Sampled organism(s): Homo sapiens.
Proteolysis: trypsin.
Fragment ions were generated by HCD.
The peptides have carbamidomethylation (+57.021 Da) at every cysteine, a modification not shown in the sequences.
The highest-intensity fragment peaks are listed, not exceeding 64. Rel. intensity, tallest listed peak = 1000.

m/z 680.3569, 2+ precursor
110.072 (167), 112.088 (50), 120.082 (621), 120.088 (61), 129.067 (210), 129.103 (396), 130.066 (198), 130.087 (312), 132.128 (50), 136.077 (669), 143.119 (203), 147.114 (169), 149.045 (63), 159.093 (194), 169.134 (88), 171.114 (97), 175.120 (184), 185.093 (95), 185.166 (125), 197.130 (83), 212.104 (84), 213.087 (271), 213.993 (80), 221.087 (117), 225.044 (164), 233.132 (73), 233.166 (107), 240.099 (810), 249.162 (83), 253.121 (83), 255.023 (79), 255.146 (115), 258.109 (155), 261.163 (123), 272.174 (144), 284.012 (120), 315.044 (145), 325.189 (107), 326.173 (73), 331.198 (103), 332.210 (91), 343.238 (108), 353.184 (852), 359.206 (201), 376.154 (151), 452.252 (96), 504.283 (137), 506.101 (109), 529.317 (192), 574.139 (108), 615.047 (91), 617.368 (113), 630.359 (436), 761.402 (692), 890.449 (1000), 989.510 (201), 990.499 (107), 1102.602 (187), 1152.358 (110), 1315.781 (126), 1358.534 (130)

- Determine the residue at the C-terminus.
  R (arginine).

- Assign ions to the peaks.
  175.120 is y1 | 272.174 is y2 | 359.206 is y3 | 529.317 is y5 | 630.359 is y6 | 761.402 is y7 | 890.449 is y8 | 989.510 is y9 | 1102.602 is y10 | 258.109 is b2 | 255.146 is y2-NH3 | 240.099 is b2-H2O | 353.184 is b3-H2O | 452.252 is b4-H2O | 143.119 is internal GL-CO | 171.114 is internal GL | 185.093 is internal SP | 112.088 is Imm-R-NH3

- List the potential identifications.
  EQLVEMTGLSPR [very strong]